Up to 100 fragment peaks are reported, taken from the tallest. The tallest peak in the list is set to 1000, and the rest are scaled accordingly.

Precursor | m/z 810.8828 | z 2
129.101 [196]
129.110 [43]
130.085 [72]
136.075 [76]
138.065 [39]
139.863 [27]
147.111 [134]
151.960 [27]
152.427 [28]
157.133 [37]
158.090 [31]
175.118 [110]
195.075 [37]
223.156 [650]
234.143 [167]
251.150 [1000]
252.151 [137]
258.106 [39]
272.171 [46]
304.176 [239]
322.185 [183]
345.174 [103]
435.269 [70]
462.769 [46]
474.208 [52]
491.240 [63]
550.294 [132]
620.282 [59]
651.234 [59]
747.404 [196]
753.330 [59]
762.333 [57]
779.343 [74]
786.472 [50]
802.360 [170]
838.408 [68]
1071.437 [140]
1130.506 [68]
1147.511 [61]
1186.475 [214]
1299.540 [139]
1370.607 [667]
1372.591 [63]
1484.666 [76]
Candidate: HLAIDSSNYEQESK
ID confidence: very high
Lower-ranked matches: none found
Modifications: none
Bonds covered: 9 of 13
Protein: Metabotropic glutamate receptor 3 (Grm3, Q9QYS2)
Residues: 376-389
Neutral mass: 1619.751 Da
Stretches of unproven order: H1-L2, S6-N8, Q11-E12
Peak assignments: 147.11 [y1], 234.14 [y2], 491.24 [y4], 620.28 [y5], 1071.44 [y9], 1186.48 [y10], 1370.61 [y12], 251.15 [b2], 322.19 [b3], 435.27 [b4], 550.29 [b5], 838.41 [b8], 1130.51 [b10], 129.10 [y1-H2O], 130.09 [y1-NH3], 345.17 [y3-H2O], 304.18 [b3-H2O], 223.16 [a2], 802.36 [p-NH3++], 258.11 [internal EQ], 136.08 [immonium Y]

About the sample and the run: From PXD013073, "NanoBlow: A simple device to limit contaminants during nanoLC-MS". Organism of origin: Mus musculus. Conditions of this sample: material: brain tryptic digest; dose: 100 ng peptide injected. The protease here was trypsin. Instrument: Q Exactive, HCD.